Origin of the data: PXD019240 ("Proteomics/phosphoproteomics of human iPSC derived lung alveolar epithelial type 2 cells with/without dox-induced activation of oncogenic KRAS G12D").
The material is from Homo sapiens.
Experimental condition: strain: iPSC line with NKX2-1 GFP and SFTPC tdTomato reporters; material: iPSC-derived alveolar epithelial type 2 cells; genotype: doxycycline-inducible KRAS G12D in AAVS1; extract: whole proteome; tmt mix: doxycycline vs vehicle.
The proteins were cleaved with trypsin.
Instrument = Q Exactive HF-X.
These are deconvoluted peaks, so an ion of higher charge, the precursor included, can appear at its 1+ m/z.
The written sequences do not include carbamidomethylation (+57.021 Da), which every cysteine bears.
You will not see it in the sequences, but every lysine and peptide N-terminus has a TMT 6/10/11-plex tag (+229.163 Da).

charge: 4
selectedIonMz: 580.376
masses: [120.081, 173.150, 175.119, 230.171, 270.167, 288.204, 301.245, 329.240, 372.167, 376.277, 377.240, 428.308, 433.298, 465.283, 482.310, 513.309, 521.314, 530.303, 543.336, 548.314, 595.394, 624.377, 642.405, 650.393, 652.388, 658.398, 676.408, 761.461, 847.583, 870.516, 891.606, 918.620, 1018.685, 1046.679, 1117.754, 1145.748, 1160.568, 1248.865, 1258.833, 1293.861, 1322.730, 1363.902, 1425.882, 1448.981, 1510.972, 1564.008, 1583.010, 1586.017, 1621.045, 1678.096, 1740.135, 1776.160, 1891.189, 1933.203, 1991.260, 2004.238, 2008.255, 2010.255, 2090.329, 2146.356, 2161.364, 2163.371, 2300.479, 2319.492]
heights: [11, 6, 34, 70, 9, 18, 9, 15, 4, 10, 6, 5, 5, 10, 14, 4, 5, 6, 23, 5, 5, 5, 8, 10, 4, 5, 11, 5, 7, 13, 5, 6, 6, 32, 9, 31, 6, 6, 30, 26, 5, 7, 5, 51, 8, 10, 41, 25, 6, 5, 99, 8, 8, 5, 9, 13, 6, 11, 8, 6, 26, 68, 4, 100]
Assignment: VVDVLDSIKTKGK, confident
Protein match: Carbonic anhydrase 2 (CA2, P00918); Precursor neutral mass: 2317.475 Da; Order not shown by the fragments: S7-I8, T10-K11
Peak assignments:
230.171  whole tag
1448.981  y7
543.336  b3
329.240  b1
870.516  b6
376.277  y1
1564.008  y8
301.245  a1
642.405  b4
1776.160  y10
1891.189  y11
1248.865  y5
433.298  y2
428.308  b2
891.606  y4